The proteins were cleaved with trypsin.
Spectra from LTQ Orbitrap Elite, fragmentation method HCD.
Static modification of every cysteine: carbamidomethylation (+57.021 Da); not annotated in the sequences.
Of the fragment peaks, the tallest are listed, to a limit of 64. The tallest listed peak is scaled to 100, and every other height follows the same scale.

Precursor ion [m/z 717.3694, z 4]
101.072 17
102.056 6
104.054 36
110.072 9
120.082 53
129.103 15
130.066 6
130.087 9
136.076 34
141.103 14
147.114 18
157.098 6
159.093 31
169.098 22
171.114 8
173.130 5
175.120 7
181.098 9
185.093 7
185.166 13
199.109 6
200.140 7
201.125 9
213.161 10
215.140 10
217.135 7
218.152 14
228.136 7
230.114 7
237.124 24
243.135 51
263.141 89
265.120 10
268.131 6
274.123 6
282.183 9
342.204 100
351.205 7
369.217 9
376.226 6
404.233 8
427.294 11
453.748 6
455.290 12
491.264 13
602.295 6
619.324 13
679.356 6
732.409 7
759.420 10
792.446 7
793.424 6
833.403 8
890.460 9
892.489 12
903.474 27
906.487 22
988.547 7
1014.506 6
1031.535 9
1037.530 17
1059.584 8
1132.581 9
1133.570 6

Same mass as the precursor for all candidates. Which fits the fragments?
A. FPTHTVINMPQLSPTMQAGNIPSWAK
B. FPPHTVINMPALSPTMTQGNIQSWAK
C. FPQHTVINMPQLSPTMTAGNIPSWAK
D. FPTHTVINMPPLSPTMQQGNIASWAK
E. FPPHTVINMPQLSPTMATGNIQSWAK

B, peptide FPPHTVINMPALSPTMTQGNIQSWAK.

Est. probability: 99%
Annotation: [(101.072, "imm. Q"), (104.054, "imm. M"), (110.072, "imm. H"), (120.082, "imm. F"), (129.103, "y1-18"), (130.087, "y1-17"), (147.114, "y1"), (159.093, "imm. W"), (200.140, "y2-18"), (201.125, "y2-17"), (217.135, "a2"), (218.152, "y2"), (282.183, "int(PAL)"), (369.217, "int(PALS)"), (404.233, "y3"), (453.748, "b8(2+)"), (491.264, "y4"), (602.295, "y5-17"), (619.324, "y5"), (679.356, "b6"), (732.409, "y6"), (792.446, "b7"), (793.424, "b15-18(2+)"), (903.474, "y8"), (906.487, "b8"), (1014.506, "y9-17"), (1031.535, "y9"), (1037.530, "b9"), (1132.581, "y10")]